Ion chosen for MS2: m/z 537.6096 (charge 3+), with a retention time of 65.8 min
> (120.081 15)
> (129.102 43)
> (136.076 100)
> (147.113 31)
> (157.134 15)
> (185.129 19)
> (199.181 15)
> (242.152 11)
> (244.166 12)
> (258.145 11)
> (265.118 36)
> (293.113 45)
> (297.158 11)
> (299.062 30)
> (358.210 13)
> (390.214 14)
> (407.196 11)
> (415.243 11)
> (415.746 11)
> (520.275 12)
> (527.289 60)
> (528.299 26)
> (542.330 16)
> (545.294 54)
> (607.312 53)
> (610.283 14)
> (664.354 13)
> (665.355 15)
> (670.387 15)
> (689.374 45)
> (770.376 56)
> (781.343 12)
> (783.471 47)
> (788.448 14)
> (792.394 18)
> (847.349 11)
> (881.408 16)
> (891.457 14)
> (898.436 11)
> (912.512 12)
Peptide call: KDLSTPAQYSLMEK [99%]
Modifications: none | Backbone bonds with an ion: 7 of 13 | Precursor neutral mass: 1609.807 Da | Order not shown by the fragments: K1-T5, P6-A7, M12-E13
Ions assigned:
129.102 y1-H2O
136.076 Y immonium
147.113 y1
258.145 y2-H2O
297.158 int PAQ
407.196 y3
520.275 y4
545.294 b5
607.312 y5
770.376 y6
881.408 y7-NH3
898.436 y7
Likely interfering peptide: YELQLANPK (2+, m/z 538.29): y2 244.166, b2 293.113, y3 358.210, y5 542.330, y6 670.387, y7 783.471, y8 912.512

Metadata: The sample originates from Mus musculus. The sample: strain: CT26; tumor type: colorectal cancer; extract: membrane-enriched fraction. For digestion, trypsin was used. Instrument and fragmentation method: Q Exactive, HCD.